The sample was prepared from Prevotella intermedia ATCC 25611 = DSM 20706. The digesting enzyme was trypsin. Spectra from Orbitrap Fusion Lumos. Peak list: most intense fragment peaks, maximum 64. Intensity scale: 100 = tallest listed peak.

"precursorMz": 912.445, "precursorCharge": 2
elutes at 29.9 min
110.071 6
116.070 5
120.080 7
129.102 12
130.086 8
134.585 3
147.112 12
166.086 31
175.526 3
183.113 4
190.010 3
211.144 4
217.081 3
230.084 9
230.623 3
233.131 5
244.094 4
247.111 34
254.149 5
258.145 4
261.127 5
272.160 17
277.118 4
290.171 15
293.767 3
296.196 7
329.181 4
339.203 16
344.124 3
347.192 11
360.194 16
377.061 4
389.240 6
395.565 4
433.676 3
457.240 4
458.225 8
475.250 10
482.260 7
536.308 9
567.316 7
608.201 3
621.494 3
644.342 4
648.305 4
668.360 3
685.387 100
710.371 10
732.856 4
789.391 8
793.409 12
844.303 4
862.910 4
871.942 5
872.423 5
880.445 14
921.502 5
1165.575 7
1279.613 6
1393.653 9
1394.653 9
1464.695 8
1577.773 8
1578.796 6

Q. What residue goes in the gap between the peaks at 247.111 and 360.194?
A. The difference is 113.083, which corresponds to leucine or isoleucine (L/I), residue mass 113.084.

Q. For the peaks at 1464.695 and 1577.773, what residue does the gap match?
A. Subtraction gives 113.078, which matches the residue mass of leucine or isoleucine (L/I) (113.084).

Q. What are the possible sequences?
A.
1. VM(+15.99)LANNEDKGAEFVE(+14.02)K - 0.90

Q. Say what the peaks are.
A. immonium F at 120.080, y1-H2O+ at 129.102, y1-NH3+ at 130.086, y1+ at 147.112, b2-CH4SO+ at 183.113, b2+ at 247.111, y2-H2O+ at 272.160, y2+ at 290.171, b3-CH4SO+ at 296.196, b3+ at 360.194, y3+ at 389.240, y4+ at 536.308, y13++ at 732.856, y14++ at 789.391, y7+ at 793.409, y15++ at 862.910, prec-CH4SO++ at 880.445, y8+ at 921.502, y10+ at 1165.575, y11+ at 1279.613, y12+ at 1393.653, y12+ 13C at 1394.653, y13+ at 1464.695, y14+ at 1577.773